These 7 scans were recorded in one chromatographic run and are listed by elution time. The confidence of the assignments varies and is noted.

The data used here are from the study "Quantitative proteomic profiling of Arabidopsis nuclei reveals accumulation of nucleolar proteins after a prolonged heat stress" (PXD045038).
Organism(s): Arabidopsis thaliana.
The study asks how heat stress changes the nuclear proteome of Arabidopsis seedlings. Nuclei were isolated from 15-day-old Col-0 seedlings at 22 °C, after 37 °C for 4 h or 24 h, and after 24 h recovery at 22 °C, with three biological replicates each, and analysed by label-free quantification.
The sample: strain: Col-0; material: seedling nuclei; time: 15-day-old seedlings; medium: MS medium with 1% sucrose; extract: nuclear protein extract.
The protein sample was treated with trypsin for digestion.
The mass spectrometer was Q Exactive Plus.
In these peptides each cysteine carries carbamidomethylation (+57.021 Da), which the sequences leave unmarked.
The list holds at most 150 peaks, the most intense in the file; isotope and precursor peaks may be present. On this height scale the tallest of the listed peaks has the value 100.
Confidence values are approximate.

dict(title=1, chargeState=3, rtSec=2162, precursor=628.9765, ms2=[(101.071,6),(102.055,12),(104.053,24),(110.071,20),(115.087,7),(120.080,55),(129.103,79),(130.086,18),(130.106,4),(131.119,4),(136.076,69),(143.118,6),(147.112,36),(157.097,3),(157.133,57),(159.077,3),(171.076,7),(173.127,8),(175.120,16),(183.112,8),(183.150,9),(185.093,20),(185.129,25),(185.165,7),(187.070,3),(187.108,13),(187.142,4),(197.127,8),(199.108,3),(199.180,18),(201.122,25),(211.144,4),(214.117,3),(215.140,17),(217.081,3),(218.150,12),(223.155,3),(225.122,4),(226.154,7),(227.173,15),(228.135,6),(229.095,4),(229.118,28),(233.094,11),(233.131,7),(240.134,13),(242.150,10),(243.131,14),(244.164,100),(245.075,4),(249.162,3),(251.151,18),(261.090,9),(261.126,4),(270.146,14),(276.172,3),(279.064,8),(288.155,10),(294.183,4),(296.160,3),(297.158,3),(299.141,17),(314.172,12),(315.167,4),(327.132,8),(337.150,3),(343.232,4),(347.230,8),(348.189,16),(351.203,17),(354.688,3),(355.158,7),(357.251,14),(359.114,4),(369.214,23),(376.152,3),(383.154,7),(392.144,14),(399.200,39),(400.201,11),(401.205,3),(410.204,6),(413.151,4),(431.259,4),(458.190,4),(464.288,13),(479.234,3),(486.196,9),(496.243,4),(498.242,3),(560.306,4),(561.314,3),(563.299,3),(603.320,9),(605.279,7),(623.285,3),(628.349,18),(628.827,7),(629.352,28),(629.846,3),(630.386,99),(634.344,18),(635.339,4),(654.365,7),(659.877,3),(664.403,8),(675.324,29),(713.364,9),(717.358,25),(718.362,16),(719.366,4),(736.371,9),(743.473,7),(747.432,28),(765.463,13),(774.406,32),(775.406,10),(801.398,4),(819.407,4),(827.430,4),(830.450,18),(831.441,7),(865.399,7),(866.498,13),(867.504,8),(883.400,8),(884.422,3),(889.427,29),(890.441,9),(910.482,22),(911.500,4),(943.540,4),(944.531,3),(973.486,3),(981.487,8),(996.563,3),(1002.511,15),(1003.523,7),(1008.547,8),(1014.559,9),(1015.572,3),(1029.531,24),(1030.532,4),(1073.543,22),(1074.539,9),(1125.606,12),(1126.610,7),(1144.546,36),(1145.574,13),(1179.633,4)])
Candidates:
* EKAM(ox)FLM(ox)IDVDENVAK (99%)
Identified fragments: 102.055 is a1; 104.053 is M immonium; 120.080 is F immonium; 129.103 is y1-H2O; 130.086 is y1-NH3; 130.106 is y1-H2O 13C; 147.112 is y1; 201.122 is y2-NH3; 218.150 is y2; 240.134 is b2-H2O; 376.152 is int(M(ox)ID); 431.259 is y4; 458.190 is int(VDEN); 479.234 is int(AM(ox)FL); 560.306 is y5; 561.314 is y5 13C; 605.279 is b5-H2O; 623.285 is b5; 675.324 is y6; 736.371 is b6; 774.406 is y7; 775.406 is y7 13C; 819.407 is b7-CH4SO; 865.399 is b7-H2O; 883.400 is b7; 889.427 is y8; 1002.511 is y9; 1003.523 is y9 13C
Probable second peptide in the scan: AIYYLATDSLK, charge 2, m/z 629.34; its peaks: 185.129 is b2; 347.230 is y3; 348.189 is b3; 563.299 is y5; 634.344 is y6; 910.482 is y8

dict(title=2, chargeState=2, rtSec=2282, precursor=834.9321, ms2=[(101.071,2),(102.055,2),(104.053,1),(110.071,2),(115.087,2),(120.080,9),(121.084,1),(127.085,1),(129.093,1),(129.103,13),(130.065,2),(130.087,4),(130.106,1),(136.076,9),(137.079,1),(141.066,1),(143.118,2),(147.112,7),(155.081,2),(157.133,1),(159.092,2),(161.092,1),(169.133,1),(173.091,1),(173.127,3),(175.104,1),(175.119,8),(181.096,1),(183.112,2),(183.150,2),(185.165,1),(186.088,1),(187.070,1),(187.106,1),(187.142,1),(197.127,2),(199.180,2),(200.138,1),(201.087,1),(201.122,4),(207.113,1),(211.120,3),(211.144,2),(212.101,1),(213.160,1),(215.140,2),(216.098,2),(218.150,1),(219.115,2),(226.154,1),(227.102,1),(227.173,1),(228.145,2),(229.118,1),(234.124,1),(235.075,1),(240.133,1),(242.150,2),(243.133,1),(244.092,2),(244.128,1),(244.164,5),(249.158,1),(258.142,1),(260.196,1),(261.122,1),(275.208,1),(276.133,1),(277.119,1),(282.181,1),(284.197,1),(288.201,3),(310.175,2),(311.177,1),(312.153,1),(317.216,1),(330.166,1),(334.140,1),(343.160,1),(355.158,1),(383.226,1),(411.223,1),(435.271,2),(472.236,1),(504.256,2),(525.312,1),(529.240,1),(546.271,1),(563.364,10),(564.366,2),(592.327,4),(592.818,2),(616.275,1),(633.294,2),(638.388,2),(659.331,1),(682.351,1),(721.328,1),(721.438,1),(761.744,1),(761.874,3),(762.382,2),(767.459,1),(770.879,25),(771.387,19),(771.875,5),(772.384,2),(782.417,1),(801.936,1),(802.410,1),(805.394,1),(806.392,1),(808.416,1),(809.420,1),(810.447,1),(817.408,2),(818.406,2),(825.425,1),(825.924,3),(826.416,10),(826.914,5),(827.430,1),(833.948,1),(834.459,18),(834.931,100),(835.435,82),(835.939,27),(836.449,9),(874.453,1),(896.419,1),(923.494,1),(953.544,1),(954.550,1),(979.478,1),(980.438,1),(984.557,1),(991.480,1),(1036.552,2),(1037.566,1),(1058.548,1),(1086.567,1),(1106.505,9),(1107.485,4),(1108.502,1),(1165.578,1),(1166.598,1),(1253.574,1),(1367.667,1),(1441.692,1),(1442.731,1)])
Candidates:
* ARFEELNMDLFRK (99%)
Identified fragments: 102.055 is E immonium; 104.053 is M immonium; 120.080 is F immonium; 121.084 is F immonium 13C; 129.103 is y1-H2O; 130.087 is y1-NH3; 130.106 is y1-H2O 13C; 147.112 is y1; 211.120 is b2-NH3; 228.145 is b2; 504.256 is b4; 563.364 is y4; 564.366 is y4 13C; 616.275 is b5-NH3; 633.294 is b5; 761.874 is b12^2; 762.382 is b12^2 13C; 809.420 is y6; 825.924 is precursor-H2O^2; 826.416 is precursor-NH3^2; 826.914 is precursor-NH3^2 13C; 834.931 is precursor^2; 835.435 is precursor^2 13C; 835.939 is precursor^2 13C2; 923.494 is y7; 991.480 is b8; 1036.552 is y8; 1106.505 is b9; 1165.578 is y9; 1441.692 is y11

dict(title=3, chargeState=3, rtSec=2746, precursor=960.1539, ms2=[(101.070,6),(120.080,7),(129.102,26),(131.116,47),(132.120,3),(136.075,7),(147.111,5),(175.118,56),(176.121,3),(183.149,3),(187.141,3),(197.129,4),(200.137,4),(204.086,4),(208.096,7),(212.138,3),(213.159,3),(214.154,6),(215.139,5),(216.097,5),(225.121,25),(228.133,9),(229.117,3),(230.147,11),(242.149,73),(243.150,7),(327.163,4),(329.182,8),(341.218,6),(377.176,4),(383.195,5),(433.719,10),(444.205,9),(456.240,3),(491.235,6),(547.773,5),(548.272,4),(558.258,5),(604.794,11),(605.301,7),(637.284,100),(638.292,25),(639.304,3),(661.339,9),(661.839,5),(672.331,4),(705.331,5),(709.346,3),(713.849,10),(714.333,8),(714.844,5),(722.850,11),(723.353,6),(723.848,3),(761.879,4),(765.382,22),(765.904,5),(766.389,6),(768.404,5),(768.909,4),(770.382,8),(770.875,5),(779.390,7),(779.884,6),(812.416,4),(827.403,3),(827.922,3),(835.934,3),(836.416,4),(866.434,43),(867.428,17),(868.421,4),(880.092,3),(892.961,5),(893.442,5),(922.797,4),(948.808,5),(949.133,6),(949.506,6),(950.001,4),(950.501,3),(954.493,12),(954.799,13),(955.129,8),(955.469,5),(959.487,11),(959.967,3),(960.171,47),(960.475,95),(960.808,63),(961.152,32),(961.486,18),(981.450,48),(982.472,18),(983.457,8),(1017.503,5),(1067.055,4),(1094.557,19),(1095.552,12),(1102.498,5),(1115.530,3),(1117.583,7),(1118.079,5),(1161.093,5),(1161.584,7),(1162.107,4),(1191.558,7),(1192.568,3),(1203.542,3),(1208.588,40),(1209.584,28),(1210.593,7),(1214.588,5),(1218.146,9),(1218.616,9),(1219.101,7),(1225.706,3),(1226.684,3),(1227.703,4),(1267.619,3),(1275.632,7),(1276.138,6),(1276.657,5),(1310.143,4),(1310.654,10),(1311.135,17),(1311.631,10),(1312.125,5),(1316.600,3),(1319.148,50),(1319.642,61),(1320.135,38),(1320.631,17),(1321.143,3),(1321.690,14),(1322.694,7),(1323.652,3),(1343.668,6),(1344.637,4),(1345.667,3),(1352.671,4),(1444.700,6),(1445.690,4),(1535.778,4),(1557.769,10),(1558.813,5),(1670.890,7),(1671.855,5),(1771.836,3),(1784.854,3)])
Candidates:
* (pyro)-QGVEKM(ox)DGPPKFLMLNLNEIESSFR (70%)
* (pyro)-QGVEKMDGPPKFLM(ox)LNLNEIESSFR (5%)
Identified fragments, taking the likeliest candidate: 101.070 is Q immonium; 120.080 is F immonium; 175.118 is y1; 176.121 is y1 13C; 341.218 is int(LNL); 491.235 is y8^2; 547.773 is y9^2; 548.272 is y9^2 13C; 604.794 is y10^2; 605.301 is y10^2 13C; 661.339 is y11^2; 661.839 is y11^2 13C; 705.331 is b13-NH3^2; 713.849 is b13^2; 770.382 is b14-H2O^2; 779.390 is b14^2; 827.403 is b15-NH3^2; 835.934 is b15^2; 981.450 is y8; 1094.557 is y9; 1095.552 is y9 13C; 1191.558 is y10-NH3; 1192.568 is y10-NH3 13C; 1208.588 is y10; 1209.584 is y10 13C; 1210.593 is y10 13C2; 1321.690 is y11; 1322.694 is y11 13C; 1343.668 is b24-H2O^2; 1352.671 is b24^2; 1557.769 is b14; 1784.854 is b16

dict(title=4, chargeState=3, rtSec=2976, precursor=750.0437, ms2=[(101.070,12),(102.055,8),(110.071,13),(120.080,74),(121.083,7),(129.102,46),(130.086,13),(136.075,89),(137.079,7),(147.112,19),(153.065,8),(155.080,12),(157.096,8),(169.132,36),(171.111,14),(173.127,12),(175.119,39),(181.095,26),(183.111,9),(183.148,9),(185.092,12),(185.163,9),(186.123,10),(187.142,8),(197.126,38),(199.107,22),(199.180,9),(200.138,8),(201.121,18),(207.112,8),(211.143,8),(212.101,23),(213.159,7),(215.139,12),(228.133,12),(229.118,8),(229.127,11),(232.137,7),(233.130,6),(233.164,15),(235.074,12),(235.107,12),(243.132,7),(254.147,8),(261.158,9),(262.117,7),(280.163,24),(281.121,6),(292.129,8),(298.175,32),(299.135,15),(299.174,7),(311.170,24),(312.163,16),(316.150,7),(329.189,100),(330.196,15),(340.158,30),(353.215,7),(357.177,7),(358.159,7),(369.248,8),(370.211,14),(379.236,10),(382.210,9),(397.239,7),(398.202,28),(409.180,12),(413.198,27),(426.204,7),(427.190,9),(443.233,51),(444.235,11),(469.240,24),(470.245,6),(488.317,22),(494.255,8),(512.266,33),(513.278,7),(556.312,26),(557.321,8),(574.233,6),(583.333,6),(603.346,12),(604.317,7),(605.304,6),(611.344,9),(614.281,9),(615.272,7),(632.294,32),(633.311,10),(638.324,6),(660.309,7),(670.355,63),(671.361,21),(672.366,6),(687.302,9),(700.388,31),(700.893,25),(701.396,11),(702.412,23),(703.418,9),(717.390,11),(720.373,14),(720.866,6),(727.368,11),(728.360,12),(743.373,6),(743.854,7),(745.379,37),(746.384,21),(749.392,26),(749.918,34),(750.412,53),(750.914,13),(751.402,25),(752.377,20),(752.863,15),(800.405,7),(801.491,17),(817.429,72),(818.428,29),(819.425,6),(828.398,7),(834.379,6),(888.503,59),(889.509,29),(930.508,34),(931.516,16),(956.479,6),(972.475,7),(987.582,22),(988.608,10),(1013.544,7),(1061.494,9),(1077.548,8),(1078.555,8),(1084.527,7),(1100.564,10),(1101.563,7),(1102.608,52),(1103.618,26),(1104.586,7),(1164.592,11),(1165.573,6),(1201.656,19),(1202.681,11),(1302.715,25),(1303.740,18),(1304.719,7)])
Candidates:
* SPNVAYLPGGQSM(ox)LFNLNPGR (99%)
Identified fragments: 101.070 is Q immonium; 120.080 is F immonium; 121.083 is F immonium 13C; 136.075 is Y immonium; 137.079 is Y immonium 13C; 155.080 is int(PG); 157.096 is a2; 171.111 is int(VA); 175.119 is y1; 183.148 is int(LP-CO); 185.092 is b2; 200.138 is int(NL-CO); 207.112 is int(AY-CO); 211.143 is int(LP); 212.101 is int(PN); 228.133 is int(NL); 232.137 is y2; 233.164 is int(LF-CO); 235.074 is int(SM(ox)); 235.107 is int(AY); 261.158 is int(LF); 262.117 is int(FN); 281.121 is b3-H2O; 299.135 is b3; 311.170 is int(PNV); 312.163 is y3-NH3; 329.189 is y3; 340.158 is int(PGGQ); 382.210 is int(PNVA); 398.202 is b4; 426.204 is y4-NH3; 427.190 is int(PGGQS); 443.233 is y4; 444.235 is y4 13C; 469.240 is b5; 470.245 is b5 13C; 556.312 is y5; 614.281 is b6-H2O; 615.272 is b6-NH3; 632.294 is b6; 670.355 is y6; 671.361 is y6 13C; 672.366 is y6 13C2; 717.390 is a7; 720.373 is y14-CH4SO^2; 727.368 is b7-H2O; 728.360 is b7-NH3; 743.373 is y14-H2O^2; 743.854 is y14-NH3^2; 745.379 is b7; 746.384 is b7 13C; 752.377 is y14^2; 800.405 is y7-NH3; 817.429 is y7; 818.428 is y7 13C; 819.425 is y7 13C2; 930.508 is y8; 931.516 is y8 13C; 956.479 is b10; 1013.544 is y9-CH4SO; 1077.548 is y9; 1078.555 is y9 13C; 1084.527 is b11; 1164.592 is y10
Probable second peptide in the scan: VPTVDVSVVDLTVR, charge 2, m/z 749.93; its peaks: 197.126 is b2; 298.175 is b3; 488.317 is y4; 603.346 is y5; 702.412 is y6; 987.582 is y9; 1102.608 is y10; 1302.715 is y12

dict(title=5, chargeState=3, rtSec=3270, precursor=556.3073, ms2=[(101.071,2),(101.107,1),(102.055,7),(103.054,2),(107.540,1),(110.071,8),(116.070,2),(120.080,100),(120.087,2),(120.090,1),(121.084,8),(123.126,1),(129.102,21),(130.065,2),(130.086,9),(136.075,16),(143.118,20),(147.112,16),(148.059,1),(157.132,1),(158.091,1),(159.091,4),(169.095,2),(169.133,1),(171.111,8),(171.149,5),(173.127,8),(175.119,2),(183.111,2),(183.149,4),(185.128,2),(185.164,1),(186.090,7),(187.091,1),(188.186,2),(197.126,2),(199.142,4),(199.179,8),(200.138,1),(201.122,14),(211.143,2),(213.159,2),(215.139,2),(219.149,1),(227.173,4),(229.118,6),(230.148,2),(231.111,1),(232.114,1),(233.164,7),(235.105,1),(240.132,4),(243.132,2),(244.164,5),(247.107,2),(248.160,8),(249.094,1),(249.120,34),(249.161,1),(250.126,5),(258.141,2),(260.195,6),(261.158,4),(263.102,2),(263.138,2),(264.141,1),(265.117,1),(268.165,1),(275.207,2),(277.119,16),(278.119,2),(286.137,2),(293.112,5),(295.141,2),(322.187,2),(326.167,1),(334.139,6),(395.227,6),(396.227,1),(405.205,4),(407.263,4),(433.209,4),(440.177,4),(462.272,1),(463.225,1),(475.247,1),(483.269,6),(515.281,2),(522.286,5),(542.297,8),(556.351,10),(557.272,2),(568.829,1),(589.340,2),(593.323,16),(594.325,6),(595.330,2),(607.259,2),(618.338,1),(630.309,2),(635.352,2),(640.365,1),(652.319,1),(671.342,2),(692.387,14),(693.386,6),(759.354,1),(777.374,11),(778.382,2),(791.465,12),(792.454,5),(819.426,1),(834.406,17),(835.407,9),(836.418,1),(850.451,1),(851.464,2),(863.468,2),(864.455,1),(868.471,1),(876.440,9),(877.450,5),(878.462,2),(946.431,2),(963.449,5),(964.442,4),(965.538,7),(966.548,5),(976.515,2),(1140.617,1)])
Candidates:
* GLSEKDFVVVADFIK (99%)
Identified fragments: 101.107 is K immonium; 102.055 is E immonium; 120.080 is F immonium; 121.084 is F immonium 13C; 129.102 is y1-H2O; 130.086 is y1-NH3; 143.118 is a2; 147.112 is y1; 171.111 is b2; 171.149 is int(VV-CO); 173.127 is int(LS-CO); 183.111 is int(LS-H2O); 199.142 is int(VV); 201.122 is int(LS); 230.148 is a3; 233.164 is int(FI-CO); 235.105 is int(DF-CO); 240.132 is b3-H2O; 258.141 is b3; 260.195 is y2; 261.158 is int(FI); 263.102 is int(DF); 286.137 is int(VAD); 334.139 is int(ADF); 407.263 is y3; 515.281 is b5; 522.286 is y4; 593.323 is y5; 594.325 is y5 13C; 595.330 is y5 13C2; 630.309 is b6; 692.387 is y6; 693.386 is y6 13C; 759.354 is b7-H2O; 777.374 is b7; 778.382 is b7 13C; 791.465 is y7; 876.440 is b8; 877.450 is b8 13C

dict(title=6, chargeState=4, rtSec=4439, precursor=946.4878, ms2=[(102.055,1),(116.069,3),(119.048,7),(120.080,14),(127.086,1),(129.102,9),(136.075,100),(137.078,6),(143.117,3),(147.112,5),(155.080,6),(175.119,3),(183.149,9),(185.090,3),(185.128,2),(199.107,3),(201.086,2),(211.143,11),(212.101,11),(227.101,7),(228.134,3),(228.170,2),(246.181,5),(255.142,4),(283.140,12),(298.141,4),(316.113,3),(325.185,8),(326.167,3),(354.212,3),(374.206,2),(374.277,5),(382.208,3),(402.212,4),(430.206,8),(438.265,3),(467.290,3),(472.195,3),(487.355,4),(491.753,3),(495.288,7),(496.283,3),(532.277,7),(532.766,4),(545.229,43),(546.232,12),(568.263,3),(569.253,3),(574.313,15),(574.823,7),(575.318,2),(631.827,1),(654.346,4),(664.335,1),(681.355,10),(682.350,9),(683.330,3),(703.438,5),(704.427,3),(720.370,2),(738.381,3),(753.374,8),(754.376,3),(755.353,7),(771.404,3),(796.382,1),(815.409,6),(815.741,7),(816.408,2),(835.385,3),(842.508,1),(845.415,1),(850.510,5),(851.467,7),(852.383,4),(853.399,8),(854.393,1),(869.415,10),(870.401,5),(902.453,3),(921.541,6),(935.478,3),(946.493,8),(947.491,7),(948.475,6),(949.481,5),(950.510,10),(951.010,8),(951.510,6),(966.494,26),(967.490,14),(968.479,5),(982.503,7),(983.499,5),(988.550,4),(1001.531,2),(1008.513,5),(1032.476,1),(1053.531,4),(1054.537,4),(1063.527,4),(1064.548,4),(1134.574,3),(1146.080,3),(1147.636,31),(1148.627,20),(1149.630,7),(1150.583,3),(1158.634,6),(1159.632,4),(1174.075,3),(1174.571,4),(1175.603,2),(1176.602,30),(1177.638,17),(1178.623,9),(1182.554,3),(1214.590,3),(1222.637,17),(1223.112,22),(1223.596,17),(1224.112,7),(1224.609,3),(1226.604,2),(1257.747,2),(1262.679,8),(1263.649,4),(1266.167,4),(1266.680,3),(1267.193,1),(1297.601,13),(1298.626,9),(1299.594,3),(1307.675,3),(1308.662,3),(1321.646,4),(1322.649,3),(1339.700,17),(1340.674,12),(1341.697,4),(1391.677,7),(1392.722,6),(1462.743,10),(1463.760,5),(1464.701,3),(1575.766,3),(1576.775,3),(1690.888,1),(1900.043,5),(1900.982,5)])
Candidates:
* IGGGPLGEGLDPLYPGGAFDPLNLAEDPEAFSELKVK (99%)
Identified fragments: 102.055 is E immonium; 120.080 is F immonium; 127.086 is int(GP-CO); 129.102 is y1-H2O; 136.075 is Y immonium; 137.078 is Y immonium 13C; 143.117 is a2; 147.112 is y1; 155.080 is int(GP); 183.149 is int(PL-CO); 185.128 is int(LA); 199.107 is int(PE-CO); 201.086 is int(AE); 211.143 is int(PL); 212.101 is int(GGP); 227.101 is int(PE); 228.134 is b3; 228.170 is y2-H2O; 246.181 is y2; 283.140 is int(PGGA); 298.141 is int(PEA); 316.113 is int(AED); 325.185 is int(PLN); 354.212 is a5; 374.206 is int(PLY); 374.277 is y3; 382.208 is b5; 430.206 is int(PGGAF); 487.355 is y4; 495.288 is b6; 574.313 is y10^2; 631.827 is y11^2; 681.355 is b8; 703.438 is y6; 720.370 is b9-H2O; 738.381 is b9; 815.409 is y23^3; 815.741 is y23^3 13C; 850.510 is y7; 851.467 is b10; 921.541 is y8; 948.475 is b11-H2O; 949.481 is b11-H2O 13C; 950.510 is y17^2; 951.010 is y17^2 13C; 951.510 is y17^2 13C2; 966.494 is b11; 967.490 is b11 13C; 1063.527 is b12; 1134.574 is y32^3; 1147.636 is y10; 1158.634 is b13-H2O; 1159.632 is b13-H2O 13C; 1174.075 is y22^2; 1174.571 is y22^2 13C; 1222.637 is y23^2; 1262.679 is y11; 1339.700 is b14; 1462.743 is y13; 1900.043 is y17

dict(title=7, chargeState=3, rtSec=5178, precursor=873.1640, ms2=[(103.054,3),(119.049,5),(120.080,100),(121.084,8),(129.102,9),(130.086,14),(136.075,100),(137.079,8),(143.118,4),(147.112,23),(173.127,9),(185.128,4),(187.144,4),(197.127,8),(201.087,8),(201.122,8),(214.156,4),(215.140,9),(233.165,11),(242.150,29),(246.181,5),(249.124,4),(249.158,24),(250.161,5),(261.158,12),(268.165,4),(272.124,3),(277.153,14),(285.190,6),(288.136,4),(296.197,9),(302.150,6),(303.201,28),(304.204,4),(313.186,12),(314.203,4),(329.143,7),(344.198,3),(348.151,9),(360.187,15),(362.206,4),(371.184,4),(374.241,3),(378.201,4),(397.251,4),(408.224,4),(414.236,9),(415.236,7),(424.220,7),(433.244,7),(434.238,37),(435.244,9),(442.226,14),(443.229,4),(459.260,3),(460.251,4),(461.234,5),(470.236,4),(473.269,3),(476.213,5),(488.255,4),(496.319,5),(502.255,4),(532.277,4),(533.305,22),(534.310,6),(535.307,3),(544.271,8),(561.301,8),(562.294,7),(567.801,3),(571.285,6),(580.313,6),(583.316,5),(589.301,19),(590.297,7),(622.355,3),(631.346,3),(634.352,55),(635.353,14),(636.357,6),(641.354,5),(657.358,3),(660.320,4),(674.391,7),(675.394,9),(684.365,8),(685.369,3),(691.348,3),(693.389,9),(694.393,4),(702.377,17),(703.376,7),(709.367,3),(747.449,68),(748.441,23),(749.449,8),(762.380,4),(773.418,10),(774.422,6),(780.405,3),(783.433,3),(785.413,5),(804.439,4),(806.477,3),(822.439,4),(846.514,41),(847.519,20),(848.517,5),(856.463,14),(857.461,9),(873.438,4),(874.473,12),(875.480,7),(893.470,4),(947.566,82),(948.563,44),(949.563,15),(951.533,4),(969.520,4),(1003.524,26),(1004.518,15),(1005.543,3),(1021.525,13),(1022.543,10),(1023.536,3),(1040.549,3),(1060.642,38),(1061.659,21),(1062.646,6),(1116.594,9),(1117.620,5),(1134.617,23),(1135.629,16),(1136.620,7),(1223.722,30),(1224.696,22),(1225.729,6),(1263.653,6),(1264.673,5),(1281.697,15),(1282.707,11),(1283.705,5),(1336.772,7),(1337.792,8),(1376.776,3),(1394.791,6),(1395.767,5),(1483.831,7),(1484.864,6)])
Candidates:
* AGIAEFIATFLFLYITVLTVMGVK (99%)
Identified fragments: 120.080 is F immonium; 121.084 is F immonium 13C; 129.102 is y1-H2O; 130.086 is y1-NH3; 136.075 is Y immonium; 137.079 is Y immonium 13C; 147.112 is y1; 173.127 is int(TV-CO); 185.128 is int(IA); 187.144 is int(IT-CO); 197.127 is int(IT-H2O); 201.087 is int(AE); 201.122 is int(TV); 214.156 is a3; 215.140 is int(IT); 233.165 is int(FI-CO); 242.150 is b3; 246.181 is y2; 249.124 is int(TF); 249.158 is int(LY-CO); 250.161 is int(LY-CO) 13C; 261.158 is int(FI); 277.153 is int(LY); 285.190 is y3-H2O; 288.136 is int(VMG); 303.201 is y3; 304.204 is y3 13C; 313.186 is b4; 344.198 is int(TFL-H2O); 362.206 is int(TFL); 374.241 is int(LFL); 378.201 is int(YIT); 408.224 is int(FLF); 414.236 is a5; 424.220 is b5-H2O; 433.244 is int(FIAT); 434.238 is y4; 435.244 is y4 13C; 442.226 is b5; 443.229 is b5 13C; 533.305 is y5; 534.310 is y5 13C; 561.301 is a6; 571.285 is b6-H2O; 589.301 is b6; 634.352 is y6; 635.353 is y6 13C; 636.357 is y6 13C2; 684.365 is b7-H2O; 685.369 is b7-H2O 13C; 702.377 is b7; 703.376 is b7 13C; 747.449 is y7; 773.418 is b8; 774.422 is b8 13C; 846.514 is y8; 847.519 is y8 13C; 848.517 is y8 13C2; 856.463 is b9-H2O; 857.461 is b9-H2O 13C; 947.566 is y9; 948.563 is y9 13C; 949.563 is y9 13C2; 1003.524 is b10-H2O; 1004.518 is b10-H2O 13C; 1021.525 is b10; 1060.642 is y10; 1116.594 is b11-H2O; 1134.617 is b11; 1135.629 is b11 13C; 1223.722 is y11; 1263.653 is b12-H2O; 1281.697 is b12; 1282.707 is b12 13C; 1283.705 is b12 13C2; 1336.772 is y12; 1376.776 is b13-H2O; 1394.791 is b13; 1483.831 is y13